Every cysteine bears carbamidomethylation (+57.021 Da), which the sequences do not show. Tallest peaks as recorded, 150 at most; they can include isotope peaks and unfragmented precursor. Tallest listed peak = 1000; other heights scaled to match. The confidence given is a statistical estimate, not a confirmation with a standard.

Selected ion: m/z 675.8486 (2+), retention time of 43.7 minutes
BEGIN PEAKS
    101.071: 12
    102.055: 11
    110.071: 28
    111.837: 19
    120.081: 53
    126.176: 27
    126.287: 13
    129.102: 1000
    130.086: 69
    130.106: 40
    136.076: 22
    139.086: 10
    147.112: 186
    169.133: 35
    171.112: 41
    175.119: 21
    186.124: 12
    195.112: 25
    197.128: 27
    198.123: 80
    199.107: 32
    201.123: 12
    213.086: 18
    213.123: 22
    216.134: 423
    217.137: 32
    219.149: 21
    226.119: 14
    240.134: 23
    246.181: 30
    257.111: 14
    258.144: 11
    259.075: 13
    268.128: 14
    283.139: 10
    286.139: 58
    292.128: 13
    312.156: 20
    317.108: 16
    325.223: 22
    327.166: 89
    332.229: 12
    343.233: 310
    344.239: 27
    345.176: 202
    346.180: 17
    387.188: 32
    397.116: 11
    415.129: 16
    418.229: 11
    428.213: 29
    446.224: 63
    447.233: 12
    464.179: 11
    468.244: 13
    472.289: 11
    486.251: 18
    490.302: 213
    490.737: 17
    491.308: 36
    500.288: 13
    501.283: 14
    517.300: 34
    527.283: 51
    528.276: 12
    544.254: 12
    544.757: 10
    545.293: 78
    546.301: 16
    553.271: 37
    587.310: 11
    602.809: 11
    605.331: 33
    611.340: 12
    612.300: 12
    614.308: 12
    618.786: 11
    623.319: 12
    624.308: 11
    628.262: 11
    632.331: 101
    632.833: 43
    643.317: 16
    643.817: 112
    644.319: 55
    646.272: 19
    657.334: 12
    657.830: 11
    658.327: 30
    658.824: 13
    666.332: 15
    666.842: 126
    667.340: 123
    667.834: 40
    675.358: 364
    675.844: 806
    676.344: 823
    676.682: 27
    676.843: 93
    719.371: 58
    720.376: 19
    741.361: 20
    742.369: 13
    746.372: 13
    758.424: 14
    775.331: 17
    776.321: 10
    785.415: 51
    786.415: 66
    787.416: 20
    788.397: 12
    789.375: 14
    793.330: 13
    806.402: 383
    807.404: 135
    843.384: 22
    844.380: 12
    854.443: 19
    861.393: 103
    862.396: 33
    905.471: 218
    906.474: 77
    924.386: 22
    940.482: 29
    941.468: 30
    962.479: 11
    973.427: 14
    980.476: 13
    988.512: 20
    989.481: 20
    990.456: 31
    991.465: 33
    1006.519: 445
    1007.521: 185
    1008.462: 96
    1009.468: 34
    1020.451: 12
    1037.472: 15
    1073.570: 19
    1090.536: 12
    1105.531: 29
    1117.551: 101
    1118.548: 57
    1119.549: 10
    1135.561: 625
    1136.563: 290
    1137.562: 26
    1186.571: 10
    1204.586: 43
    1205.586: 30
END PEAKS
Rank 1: SKETVSNDFPVK (confident)
Modified residues: none
Error: -0.0 ppm
Intensity explained: 80%
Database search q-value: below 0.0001
Measured neutral mass: 1349.683 Da
Order taken from the database: S1-K2
Ion assignments: 102.06: imm(E); 120.08: imm(F); 129.10: y1-H2O; 130.09: y1-NH3; 130.11: y1-H2O iso1; 147.11: y1; 169.13: internal PV-CO; 197.13: internal PV; 198.12: b2-H2O; 199.11: b2-NH3; 201.12: internal TV; 216.13: b2; 217.14: b2 iso1; 240.13: internal KE-H2O; 246.18: y2; 258.14: internal KE; 317.11: internal SND; 325.22: y3-H2O; 327.17: b3-H2O; 343.23: y3; 344.24: y3 iso1; 345.18: b3; 346.18: b3 iso1; 418.23: a4; 428.21: b4-H2O; 446.22: b4; 464.18: internal SNDF; 472.29: y4-H2O; 490.30: y4; 491.31: y4 iso1; 517.30: a5; 527.28: b5-H2O; 544.25: b10-H2O²⁺; 544.76: b10-H2O²⁺ iso1; 545.29: b5; 605.33: y5; 614.31: b6-H2O; 666.84: precursor-H2O²⁺; 667.34: precursor-H2O²⁺ iso1; 675.84: precursor²⁺; 676.34: precursor²⁺ iso1; 676.84: precursor²⁺ iso2; 719.37: y6; 720.38: y6 iso1; 746.37: b7; 788.40: y7-H2O; 789.38: y7-NH3; 806.40: y7; 807.40: y7 iso1; 843.38: b8-H2O; 844.38: b8-H2O iso1; 861.39: b8; 862.40: b8 iso1; 905.47: y8; 906.47: y8 iso1; 988.51: y9-H2O; 990.46: b9-H2O; 991.47: b9-H2O iso1; 1006.52: y9; 1007.52: y9 iso1; 1008.46: b9; 1009.47: b9 iso1; 1117.55: y10-H2O; 1118.55: y10-H2O iso1; 1119.55: y10-H2O iso2; 1135.56: y10; 1136.56: y10 iso1; 1137.56: y10 iso2; 1186.57: b11-H2O; 1204.59: b11; 1205.59: b11 iso1

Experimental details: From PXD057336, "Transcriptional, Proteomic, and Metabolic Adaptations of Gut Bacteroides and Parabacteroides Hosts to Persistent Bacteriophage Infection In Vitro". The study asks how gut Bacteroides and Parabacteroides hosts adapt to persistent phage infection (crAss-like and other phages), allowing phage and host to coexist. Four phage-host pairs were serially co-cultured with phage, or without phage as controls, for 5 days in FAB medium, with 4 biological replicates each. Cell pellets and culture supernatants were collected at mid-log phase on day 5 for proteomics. The sample was digested using trypsin. How were the spectra acquired? On Orbitrap Exploris 480, using HCD.